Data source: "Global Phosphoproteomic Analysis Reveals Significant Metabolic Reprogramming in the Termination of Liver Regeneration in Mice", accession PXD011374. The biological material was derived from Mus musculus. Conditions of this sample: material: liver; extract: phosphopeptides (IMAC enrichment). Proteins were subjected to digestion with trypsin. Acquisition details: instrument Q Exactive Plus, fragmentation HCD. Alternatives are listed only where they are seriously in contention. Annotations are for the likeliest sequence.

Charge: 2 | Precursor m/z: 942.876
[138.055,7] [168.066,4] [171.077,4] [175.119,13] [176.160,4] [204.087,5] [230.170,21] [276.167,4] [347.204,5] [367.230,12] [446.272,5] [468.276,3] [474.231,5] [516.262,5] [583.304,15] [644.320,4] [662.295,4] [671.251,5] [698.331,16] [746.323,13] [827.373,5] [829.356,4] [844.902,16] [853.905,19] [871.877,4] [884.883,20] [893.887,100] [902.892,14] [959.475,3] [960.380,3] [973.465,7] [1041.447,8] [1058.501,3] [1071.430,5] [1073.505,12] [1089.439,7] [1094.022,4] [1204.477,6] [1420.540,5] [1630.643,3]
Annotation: 175.119 -> y1+; 230.170 -> whole tag; 276.167 -> y2+; 347.204 -> y3+; 367.230 -> b1+; 446.272 -> y4+; 468.276 -> b2+; 583.304 -> b3+; 671.251 -> b9-H3PO4++; 698.331 -> b4+; 746.323 -> y6+; 827.373 -> b5+; 829.356 -> y7-H3PO4+; 893.887 -> parent-H3PO4++; 1041.447 -> b7-H3PO4+; 1089.439 -> y9-H3PO4+; 1204.477 -> y10-H3PO4+; 1420.540 -> y12-H3PO4+
Hits: {"(tmt)-HTDDEMT(ph)GY(ph)VATR": "99%"}
Monoisotopic mass: 1883.7365 Da
Protein match: Mitogen-activated protein kinase 14 (Mapk14, P47811)
Organism: Mus musculus
Order not fixed by the main ion series: M6-T7, G8-Y9